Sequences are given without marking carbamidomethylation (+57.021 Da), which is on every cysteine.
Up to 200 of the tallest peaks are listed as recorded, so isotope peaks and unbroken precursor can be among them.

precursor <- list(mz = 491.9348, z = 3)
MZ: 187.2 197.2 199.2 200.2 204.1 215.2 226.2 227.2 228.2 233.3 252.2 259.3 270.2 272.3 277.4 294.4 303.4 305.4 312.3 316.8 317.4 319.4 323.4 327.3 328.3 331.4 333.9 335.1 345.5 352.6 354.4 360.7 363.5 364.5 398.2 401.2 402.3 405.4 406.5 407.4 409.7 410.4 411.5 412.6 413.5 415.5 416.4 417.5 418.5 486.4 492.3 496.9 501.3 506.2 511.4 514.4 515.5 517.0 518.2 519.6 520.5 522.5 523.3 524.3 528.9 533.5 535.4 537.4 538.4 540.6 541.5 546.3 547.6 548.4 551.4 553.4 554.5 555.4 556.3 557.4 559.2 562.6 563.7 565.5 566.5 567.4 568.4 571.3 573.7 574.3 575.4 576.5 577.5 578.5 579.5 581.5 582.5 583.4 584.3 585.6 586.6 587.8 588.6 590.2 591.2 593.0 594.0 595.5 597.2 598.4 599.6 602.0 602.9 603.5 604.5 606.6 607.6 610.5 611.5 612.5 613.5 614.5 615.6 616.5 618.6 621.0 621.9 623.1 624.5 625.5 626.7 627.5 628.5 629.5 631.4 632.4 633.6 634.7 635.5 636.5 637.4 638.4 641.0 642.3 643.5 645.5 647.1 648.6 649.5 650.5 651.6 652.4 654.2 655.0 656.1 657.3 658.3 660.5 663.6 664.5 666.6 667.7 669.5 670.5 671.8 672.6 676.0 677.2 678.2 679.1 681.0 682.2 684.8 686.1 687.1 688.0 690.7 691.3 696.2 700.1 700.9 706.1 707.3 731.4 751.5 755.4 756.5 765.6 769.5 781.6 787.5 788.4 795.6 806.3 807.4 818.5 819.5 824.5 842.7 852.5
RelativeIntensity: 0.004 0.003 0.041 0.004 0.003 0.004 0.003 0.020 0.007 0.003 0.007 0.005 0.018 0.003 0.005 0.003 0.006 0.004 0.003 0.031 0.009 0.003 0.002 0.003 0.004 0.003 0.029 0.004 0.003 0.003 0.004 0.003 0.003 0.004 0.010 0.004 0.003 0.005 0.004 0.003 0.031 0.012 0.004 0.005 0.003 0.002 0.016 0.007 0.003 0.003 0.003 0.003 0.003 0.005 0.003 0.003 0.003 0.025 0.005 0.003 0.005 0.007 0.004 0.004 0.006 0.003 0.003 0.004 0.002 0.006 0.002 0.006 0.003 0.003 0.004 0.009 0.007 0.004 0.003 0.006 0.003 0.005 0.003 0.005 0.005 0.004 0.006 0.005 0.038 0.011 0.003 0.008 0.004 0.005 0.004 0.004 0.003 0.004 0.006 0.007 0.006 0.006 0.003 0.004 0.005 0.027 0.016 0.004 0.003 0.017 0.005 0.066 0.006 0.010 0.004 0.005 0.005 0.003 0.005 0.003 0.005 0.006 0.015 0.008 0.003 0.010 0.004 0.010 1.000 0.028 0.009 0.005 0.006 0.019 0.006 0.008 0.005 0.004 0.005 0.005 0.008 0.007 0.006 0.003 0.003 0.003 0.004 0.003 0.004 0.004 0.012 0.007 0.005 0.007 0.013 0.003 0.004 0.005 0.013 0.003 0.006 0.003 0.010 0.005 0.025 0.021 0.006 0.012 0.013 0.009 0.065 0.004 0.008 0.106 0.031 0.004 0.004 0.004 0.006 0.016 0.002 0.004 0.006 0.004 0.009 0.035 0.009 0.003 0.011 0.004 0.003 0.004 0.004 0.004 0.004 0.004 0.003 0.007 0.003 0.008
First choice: LITNVDADDRITK - 0.99
Modifications: none; Precursor error: -0.6 ppm; Intensity explained: 47%; Precursor neutral mass: 1472.783 Da; Stretches of unproven order: N4-D6, A7-D8, D9-K13
Annotated peaks:
ion	m/z
y5++	316.8
y7++ +AD	409.7
y10++ +NVD	573.7
y11++ +T	624.5
y12++ +I	681.0
y12-H2O++	671.8
a2	199.2

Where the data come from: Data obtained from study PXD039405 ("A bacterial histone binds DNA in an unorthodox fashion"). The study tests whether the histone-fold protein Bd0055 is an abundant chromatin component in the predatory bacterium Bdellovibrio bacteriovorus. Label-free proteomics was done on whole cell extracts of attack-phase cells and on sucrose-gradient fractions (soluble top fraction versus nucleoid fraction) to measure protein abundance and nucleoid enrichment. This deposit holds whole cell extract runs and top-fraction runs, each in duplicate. Sample details: organism: Bdellovibrio bacteriovorus; material: cells; extract: sucrose gradient top fraction (soluble cytosolic proteins); method: LTQ Orbitrap Velos, CID, 120 min stepped gradient. The proteins were cleaved with trypsin. For these spectra the fragmentation method was CID. Expect fragment mass errors of up to 0.5 m/z.